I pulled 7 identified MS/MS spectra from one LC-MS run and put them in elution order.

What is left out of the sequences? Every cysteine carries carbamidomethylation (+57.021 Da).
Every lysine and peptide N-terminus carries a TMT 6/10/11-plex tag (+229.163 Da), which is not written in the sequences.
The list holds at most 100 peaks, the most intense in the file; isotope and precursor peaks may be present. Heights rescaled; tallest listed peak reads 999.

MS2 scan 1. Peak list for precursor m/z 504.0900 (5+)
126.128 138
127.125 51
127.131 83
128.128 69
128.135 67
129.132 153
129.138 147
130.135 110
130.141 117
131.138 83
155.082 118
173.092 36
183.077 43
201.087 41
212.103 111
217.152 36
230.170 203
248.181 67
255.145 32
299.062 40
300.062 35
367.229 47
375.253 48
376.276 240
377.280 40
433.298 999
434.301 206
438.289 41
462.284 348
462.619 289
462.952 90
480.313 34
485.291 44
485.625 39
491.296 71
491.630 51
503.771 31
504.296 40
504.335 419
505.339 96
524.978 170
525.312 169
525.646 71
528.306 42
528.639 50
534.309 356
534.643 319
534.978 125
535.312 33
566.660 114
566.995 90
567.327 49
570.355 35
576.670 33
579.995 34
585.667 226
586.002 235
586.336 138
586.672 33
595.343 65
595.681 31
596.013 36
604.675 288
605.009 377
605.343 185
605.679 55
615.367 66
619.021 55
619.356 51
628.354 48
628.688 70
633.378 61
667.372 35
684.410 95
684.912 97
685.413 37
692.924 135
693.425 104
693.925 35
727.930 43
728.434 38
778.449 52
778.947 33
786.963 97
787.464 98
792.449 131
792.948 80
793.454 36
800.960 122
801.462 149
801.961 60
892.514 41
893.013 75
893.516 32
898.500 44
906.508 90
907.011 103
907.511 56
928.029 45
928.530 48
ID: HLLRPRPGLDSEPGGAEAGK as its M+1 isotope, 0.99
Theoretical neutral mass: 2514.4072 Da
Source protein: Neurobeachin-like protein 2 (NBEAL2, Q6ZNJ1)
Location: 535-554
Residues whose order the peaks leave open: L3-R4, P5-D10, E17-A18
Fragment matches:
433.298,y2
605.009,b15^3+ isotope
534.309,b12^3+
462.284,b10^3+
534.643,b12^3+ isotope
462.619,b10^3+ isotope
604.675,b15^3+
376.276,y1
586.002,b14^3+ isotope
585.667,b14^3+
434.301,y2 isotope
230.170,cleaved tag
605.343,b15^3+ 2nd isotope
129.132,reporter ion
801.462,b12^2+ isotope
129.138,reporter ion
586.336,b14^3+ 2nd isotope
126.128,reporter ion
692.924,b10^2+
792.449,b12-NH3^2+
534.978,b12^3+ 2nd isotope
800.960,b12^2+
155.082,int(PG)
130.141,reporter ion
566.660,b13^3+
212.103,int(PGG)
130.135,reporter ion
693.425,b10^2+ isotope
907.011,b15^2+ isotope
684.912,b10-NH3^2+ isotope
684.410,b10-NH3^2+
906.508,b15^2+
462.952,b10^3+ 2nd isotope
566.995,b13^3+ isotope
127.131,reporter ion
131.138,reporter ion
792.948,b12-NH3^2+ isotope
491.296,b11^3+
628.688,b16^3+ isotope
128.128,reporter ion
128.135,reporter ion
615.367,y4-H2O
633.378,y4
801.961,b12^2+ 2nd isotope
907.511,b15^2+ 2nd isotope
605.679,b15^3+ 3rd isotope
127.125,reporter ion
491.630,b11^3+ isotope
567.327,b13^3+ 2nd isotope
628.354,b16^3+
375.253,b4^2+
367.229,b1
183.077,int(AE-H2O)
727.930,b11-NH3^2+
201.087,int(AE)
377.280,y1 isotope
728.434,b11-NH3^2+ isotope
685.413,b10-NH3^2+ 2nd isotope
217.152,y2^2+
173.092,int(AE-CO)
793.454,b12-NH3^2+ 2nd isotope
693.925,b10^2+ 2nd isotope
570.355,b8-NH3^2+
480.313,b2
586.672,b14^3+ 3rd isotope
535.312,b12^3+ 3rd isotope

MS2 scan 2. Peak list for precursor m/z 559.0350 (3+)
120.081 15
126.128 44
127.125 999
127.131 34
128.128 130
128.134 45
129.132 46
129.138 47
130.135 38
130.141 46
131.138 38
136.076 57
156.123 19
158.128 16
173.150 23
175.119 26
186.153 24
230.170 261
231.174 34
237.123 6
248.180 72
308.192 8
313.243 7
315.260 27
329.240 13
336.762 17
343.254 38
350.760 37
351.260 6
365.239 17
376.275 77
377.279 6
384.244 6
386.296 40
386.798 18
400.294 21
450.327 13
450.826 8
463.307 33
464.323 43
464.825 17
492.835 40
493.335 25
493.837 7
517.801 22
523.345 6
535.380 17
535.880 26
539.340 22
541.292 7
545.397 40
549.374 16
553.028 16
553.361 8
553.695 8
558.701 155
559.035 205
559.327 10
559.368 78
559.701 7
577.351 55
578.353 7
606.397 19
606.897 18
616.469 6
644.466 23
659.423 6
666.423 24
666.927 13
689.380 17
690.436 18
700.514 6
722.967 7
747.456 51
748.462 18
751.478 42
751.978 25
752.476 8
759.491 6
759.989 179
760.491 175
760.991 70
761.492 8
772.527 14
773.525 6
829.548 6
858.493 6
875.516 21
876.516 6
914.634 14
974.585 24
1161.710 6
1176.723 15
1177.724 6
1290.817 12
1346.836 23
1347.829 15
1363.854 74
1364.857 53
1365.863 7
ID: IKVQGLNSK as its M+1 isotope, 0.99
Theoretical neutral mass: 1673.0808 Da
Source protein: Filamin-C (FLNC, Q14315)
Location: 969-977
Residues whose order the peaks leave open: none
Fragment matches:
127.125,reporter ion
230.170,cleaved tag
559.035,precursor^3+ isotope
558.701,precursor^3+
128.128,reporter ion
559.368,precursor^3+ 2nd isotope
376.275,y1
577.351,y3
747.456,y5
129.138,reporter ion
129.132,reporter ion
130.141,reporter ion
128.134,reporter ion
126.128,reporter ion
464.323,b4^2+
492.835,b5^2+
343.254,b1
131.138,reporter ion
130.135,reporter ion
350.760,b2^2+
127.131,reporter ion
231.174,cleaved tag isotope
463.307,y2
315.260,a1
493.335,b5^2+ isotope
666.423,y8^2+
974.585,y7
875.516,y6
400.294,b3^2+
606.397,b7^2+
606.897,b7^2+ isotope
748.462,y5 isotope
690.436,y4
464.825,b4^2+ isotope
549.374,b6^2+
553.028,precursor-NH3^3+
666.927,y8^2+ isotope
553.695,precursor-NH3^3+ 2nd isotope
553.361,precursor-NH3^3+ isotope
493.837,b5^2+ 2nd isotope
578.353,y3 isotope
559.701,precursor^3+ 3rd isotope
858.493,y6-NH3
876.516,y6 isotope
700.514,b2
377.279,y1 isotope
351.260,b2^2+ isotope

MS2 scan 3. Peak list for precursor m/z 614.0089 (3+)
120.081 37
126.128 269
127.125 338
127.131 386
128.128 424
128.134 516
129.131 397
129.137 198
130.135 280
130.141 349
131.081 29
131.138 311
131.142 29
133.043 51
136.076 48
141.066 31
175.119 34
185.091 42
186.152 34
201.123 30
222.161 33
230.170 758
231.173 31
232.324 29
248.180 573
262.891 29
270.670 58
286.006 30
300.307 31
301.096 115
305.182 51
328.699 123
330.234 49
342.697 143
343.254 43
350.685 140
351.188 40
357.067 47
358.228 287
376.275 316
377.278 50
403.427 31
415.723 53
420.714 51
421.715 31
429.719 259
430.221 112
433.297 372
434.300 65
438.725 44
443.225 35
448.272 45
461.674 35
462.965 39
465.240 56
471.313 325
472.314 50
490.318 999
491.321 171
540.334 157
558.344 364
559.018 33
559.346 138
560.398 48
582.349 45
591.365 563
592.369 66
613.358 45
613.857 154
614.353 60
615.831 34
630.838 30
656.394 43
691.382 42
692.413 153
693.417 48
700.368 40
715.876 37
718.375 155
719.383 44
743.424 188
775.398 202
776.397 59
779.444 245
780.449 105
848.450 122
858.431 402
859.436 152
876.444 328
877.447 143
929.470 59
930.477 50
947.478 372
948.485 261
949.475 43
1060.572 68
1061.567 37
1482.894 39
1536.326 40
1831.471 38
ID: QLSCGTALSTTGGK as its M+1 isotope, 0.99
Theoretical neutral mass: 1837.9973 Da
Source protein: Scavenger receptor cysteine-rich type 1 protein M160 (CD163L1, Q9NR16)
Location: 940-953
Residues whose order the peaks leave open: none
Fragment matches:
490.318,y3
230.170,cleaved tag
591.365,y4
128.134,reporter ion
128.128,reporter ion
858.431,b6-H2O
129.131,reporter ion
127.131,reporter ion
947.478,b7
433.297,y2
558.344,b3
130.141,reporter ion
127.125,reporter ion
876.444,b6
471.313,b2
376.275,y1
131.138,reporter ion
358.228,b1
130.135,reporter ion
126.128,reporter ion
948.485,b7 isotope
779.444,y6
775.398,b5
129.137,reporter ion
491.321,y3 isotope
540.334,b3-H2O
718.375,b4
692.413,y5
859.436,b6-H2O isotope
877.447,b6 isotope
559.346,b3 isotope
848.450,a6
780.449,y6 isotope
1060.572,b8
592.369,y4 isotope
434.300,y2 isotope
776.397,b5 isotope
929.470,b7-H2O
133.043,immonium C(cam)
930.477,b7-H2O isotope
377.278,y1 isotope
472.314,b2 isotope
330.234,a1
693.417,y5 isotope
719.383,b4 isotope
700.368,b4-H2O
1061.567,b8 isotope
231.173,cleaved tag isotope
201.123,int(LS)
131.142,reporter ion

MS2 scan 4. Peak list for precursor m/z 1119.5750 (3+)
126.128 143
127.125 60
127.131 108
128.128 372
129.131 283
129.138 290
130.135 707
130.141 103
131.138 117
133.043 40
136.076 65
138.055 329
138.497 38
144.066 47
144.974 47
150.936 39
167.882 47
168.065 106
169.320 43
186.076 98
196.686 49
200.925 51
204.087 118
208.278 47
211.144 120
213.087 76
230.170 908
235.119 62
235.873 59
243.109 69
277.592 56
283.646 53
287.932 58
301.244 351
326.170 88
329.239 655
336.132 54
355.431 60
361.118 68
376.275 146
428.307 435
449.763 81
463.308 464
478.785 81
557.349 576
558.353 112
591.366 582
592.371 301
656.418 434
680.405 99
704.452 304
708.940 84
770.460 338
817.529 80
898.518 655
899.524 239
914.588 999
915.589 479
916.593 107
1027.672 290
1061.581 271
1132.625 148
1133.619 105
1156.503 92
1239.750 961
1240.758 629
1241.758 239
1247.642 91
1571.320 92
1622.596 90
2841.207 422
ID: VVEVNQYANECAEENHPDLPLIQSK as its M+2 isotope, 0.90; VVEVNQYAN(+0.98)ECAEENHPDLPLIQSK as its M+1 isotope, 0.05
Theoretical neutral mass: 3353.6968 Da
Source protein: Spectrin alpha chain, erythrocytic 1 (SPTA1, P02549)
Location: 214-238
Residues whose order the peaks leave open: N9-H16, P17-D18
Fragment matches, assuming the first:
914.588,y6
1239.750,y9
230.170,cleaved tag
130.135,reporter ion
898.518,b6
329.239,b1
1240.758,y9 isotope
591.366,y3
557.349,b3
915.589,y6 isotope
463.308,y2
428.307,b2
656.418,b4
128.128,reporter ion
301.244,a1
770.460,b5
704.452,y4
592.371,y3 isotope
129.138,reporter ion
1027.672,y7
129.131,reporter ion
1061.581,b7
1241.758,y9 2nd isotope
899.524,b6 isotope
1132.625,b8
376.275,y1
126.128,reporter ion
211.144,int(LP)
131.138,reporter ion
558.353,b3 isotope
127.131,reporter ion
916.593,y6 2nd isotope
1133.619,b8 isotope
130.141,reporter ion
326.170,int(PDL)
817.529,y5
213.087,int(PD)
243.109,int(NQ)
361.118,int(ECA)
136.076,immonium Y
235.119,int(HP)
127.125,reporter ion
133.043,immonium C(cam)

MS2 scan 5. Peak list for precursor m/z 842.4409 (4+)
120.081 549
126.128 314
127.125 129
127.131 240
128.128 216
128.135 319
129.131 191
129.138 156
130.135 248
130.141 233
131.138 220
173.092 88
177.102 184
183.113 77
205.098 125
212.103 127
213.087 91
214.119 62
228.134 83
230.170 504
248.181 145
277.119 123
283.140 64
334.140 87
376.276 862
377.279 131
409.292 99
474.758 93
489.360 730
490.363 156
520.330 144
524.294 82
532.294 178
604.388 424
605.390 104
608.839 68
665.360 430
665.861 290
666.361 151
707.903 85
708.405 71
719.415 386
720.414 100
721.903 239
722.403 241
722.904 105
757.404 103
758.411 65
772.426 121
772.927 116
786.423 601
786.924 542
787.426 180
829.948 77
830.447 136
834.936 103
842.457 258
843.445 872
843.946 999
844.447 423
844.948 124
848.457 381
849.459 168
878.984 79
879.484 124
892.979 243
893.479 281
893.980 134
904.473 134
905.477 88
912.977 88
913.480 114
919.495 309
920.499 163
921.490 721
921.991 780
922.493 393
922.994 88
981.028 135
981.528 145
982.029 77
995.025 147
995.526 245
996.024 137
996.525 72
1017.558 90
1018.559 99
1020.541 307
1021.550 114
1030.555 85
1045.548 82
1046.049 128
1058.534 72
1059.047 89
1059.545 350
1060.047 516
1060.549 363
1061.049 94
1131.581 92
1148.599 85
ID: TSNPYRVPANLENVGFEVQTAEDDLK as its M+2 isotope, 0.99
Theoretical neutral mass: 3363.7352 Da
Source protein: Complement component C6 (C6, P13671)
Location: 226-251
Residues whose order the peaks leave open: T1-N3, P4-R6, P8-N10, N13-V14
Fragment matches:
376.276,y1
921.991,b15^2+ isotope
489.360,y2
921.490,b15^2+
786.423,b12^2+
120.081,immonium F
786.924,b12^2+ isotope
1060.047,b17^2+ isotope
230.170,cleaved tag
665.360,b10^2+
604.388,y3
922.493,b15^2+ 2nd isotope
719.415,y4
848.457,y5
1060.549,b17^2+ 2nd isotope
1059.545,b17^2+
128.135,reporter ion
126.128,reporter ion
919.495,y6
1020.541,y7
665.861,b10^2+ isotope
893.479,b14^2+ isotope
130.135,reporter ion
995.526,b16^2+ isotope
892.979,b14^2+
722.403,b11^2+ isotope
127.131,reporter ion
721.903,b11^2+
130.141,reporter ion
131.138,reporter ion
128.128,reporter ion
129.131,reporter ion
177.102,int(GF-CO)
787.426,b12^2+ 2nd isotope
532.294,b3
849.459,y5 isotope
920.499,y6 isotope
129.138,reporter ion
490.363,y2 isotope
666.361,b10^2+ 2nd isotope
995.025,b16^2+
996.024,b16^2+ 2nd isotope
830.447,y5-H2O
893.980,b14^2+ 2nd isotope
377.279,y1 isotope
127.125,reporter ion
212.103,int(NP)
205.098,int(GF)
277.119,int(FE)
1021.550,y7 isotope
913.480,b15-NH3^2+ isotope
722.904,b11^2+ 2nd isotope
605.390,y3 isotope
834.936,b13-NH3^2+
720.414,y4 isotope
1061.049,b17^2+ 3rd isotope
474.758,b6^2+
1131.581,y8-NH3
912.977,b15-NH3^2+
922.994,b15^2+ 3rd isotope
173.092,int(TA)
334.140,int(GFE)
1030.555,b7-NH3
1148.599,y8
228.134,int(NL)
524.294,b7^2+
996.525,b16^2+ 3rd isotope
283.140,int(PAN)
214.119,int(NV)

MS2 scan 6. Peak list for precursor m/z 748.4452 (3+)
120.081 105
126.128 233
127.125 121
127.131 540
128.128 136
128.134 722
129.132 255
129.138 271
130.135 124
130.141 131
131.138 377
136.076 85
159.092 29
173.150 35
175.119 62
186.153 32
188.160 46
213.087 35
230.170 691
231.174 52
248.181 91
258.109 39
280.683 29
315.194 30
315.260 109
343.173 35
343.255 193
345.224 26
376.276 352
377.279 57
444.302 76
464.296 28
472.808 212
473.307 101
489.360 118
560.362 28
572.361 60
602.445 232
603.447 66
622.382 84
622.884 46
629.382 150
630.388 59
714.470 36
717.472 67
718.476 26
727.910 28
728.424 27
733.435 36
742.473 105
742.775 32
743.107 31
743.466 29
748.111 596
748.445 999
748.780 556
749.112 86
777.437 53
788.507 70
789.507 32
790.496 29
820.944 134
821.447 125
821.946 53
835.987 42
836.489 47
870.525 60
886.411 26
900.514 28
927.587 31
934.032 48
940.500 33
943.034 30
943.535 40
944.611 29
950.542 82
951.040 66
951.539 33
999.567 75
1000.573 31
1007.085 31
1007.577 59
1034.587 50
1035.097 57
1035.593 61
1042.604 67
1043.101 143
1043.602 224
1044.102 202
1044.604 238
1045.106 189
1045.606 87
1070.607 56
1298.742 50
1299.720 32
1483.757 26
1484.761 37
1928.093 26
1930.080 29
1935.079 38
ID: LTQGLQEALDRADLLK as its M+1 isotope, 0.99
Theoretical neutral mass: 2241.3098 Da
Source protein: Citron Rho-interacting kinase (CIT, O14578)
Location: 1173-1188
Residues whose order the peaks leave open: L9-D10
Fragment matches:
748.445,precursor^3+ isotope
128.134,reporter ion
230.170,cleaved tag
748.111,precursor^3+
748.780,precursor^3+ 2nd isotope
127.131,reporter ion
131.138,reporter ion
376.276,y1
129.138,reporter ion
129.132,reporter ion
1044.604,y7-NH3 2nd isotope
126.128,reporter ion
602.445,y3
1043.602,y7-NH3 isotope
472.808,y6^2+
343.255,b1
629.382,b4
128.128,reporter ion
820.944,b13^2+
130.141,reporter ion
821.447,b13^2+ isotope
130.135,reporter ion
127.125,reporter ion
489.360,y2
315.260,a1
742.473,b5
473.307,y6^2+ isotope
1045.606,y7-NH3 3rd isotope
749.112,precursor^3+ 3rd isotope
622.382,y9^2+
950.542,y15^2+
444.302,b2
999.567,b7
788.507,y5
717.472,y4
1042.604,y7-NH3
951.040,y15^2+ isotope
603.447,y3 isotope
870.525,b6
572.361,b3
630.388,b4 isotope
377.279,y1 isotope
1070.607,b8
821.946,b13^2+ 2nd isotope
231.174,cleaved tag isotope
934.032,b15^2+
836.489,y13^2+ isotope
622.884,y9^2+ isotope
835.987,y13^2+
258.109,int(QE)
714.470,a5
343.173,int(DRA)
951.539,y15^2+ 2nd isotope
789.507,y5 isotope
1000.573,b7 isotope
927.587,y6-NH3
944.611,y6
727.910,b11^2+
464.296,y6-NH3^2+
718.476,y4 isotope

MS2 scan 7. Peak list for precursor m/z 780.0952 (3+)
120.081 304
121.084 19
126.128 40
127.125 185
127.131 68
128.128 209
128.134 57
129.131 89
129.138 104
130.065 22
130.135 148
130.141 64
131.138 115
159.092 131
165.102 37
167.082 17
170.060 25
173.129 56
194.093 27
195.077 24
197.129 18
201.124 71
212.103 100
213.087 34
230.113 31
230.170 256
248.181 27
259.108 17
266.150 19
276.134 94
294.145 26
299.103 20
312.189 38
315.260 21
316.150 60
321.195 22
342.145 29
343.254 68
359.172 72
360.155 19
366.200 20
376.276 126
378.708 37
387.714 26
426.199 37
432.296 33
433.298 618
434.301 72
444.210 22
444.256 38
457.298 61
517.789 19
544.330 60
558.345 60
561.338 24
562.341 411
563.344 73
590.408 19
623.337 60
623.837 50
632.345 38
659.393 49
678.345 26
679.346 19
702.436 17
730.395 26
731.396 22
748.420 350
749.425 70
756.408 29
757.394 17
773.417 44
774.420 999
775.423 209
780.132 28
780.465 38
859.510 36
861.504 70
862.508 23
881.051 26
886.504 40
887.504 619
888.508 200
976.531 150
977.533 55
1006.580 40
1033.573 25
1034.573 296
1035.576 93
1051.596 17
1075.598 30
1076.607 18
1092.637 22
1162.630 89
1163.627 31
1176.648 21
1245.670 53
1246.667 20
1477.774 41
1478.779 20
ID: INTTDIFQTVDLWEGK, 0.99
Theoretical neutral mass: 2337.2622 Da
Source protein: Transgelin-2 (TAGLN2, P37802)
Location: 105-120
Residues whose order the peaks leave open: none
Fragment matches:
774.420,b5
887.504,b6
433.298,y2
562.341,y3
748.420,y4
120.081,immonium F
1034.573,b7
230.170,cleaved tag
128.128,reporter ion
775.423,b5 isotope
888.508,b6 isotope
127.125,reporter ion
976.531,y6
130.135,reporter ion
159.092,immonium W
376.276,y1
131.138,reporter ion
129.138,reporter ion
212.103,int(QT-H2O)
276.134,int(FQ)
1035.576,b7 isotope
1162.630,b8
129.131,reporter ion
563.344,y3 isotope
434.301,y2 isotope
201.124,int(TV)
861.504,y5
749.425,y4 isotope
127.131,reporter ion
343.254,b1
130.141,reporter ion
457.298,b2
316.150,int(TVD)
544.330,y3-H2O
558.345,b3
128.134,reporter ion
173.129,int(TV-CO)
977.533,y6 isotope
1245.670,b9-H2O
659.393,b4
1477.774,b11
126.128,reporter ion
1006.580,a7
859.510,a6
230.113,int(QT)
1163.627,b8 isotope
1075.598,y7
756.408,b5-H2O
862.508,y5 isotope
444.210,int(QTVD)
1176.648,y8
315.260,a1
1478.779,b11 isotope
366.200,y4-NH3^2+
1246.667,b9-H2O isotope
121.084,immonium F isotope
1076.607,y7 isotope
757.394,b5-NH3

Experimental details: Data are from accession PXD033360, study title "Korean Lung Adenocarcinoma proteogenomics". The sample derives from Homo sapiens. Recorded for this sample: material: lung tissue; clinical group: never-smoker lung adenocarcinoma without EGFR or ALK alteration; extract: tryptic peptides, high-pH reversed-phase fraction, global proteome; fraction: 6. Enzyme used for proteolysis: trypsin. These are HCD spectra acquired on Q Exactive.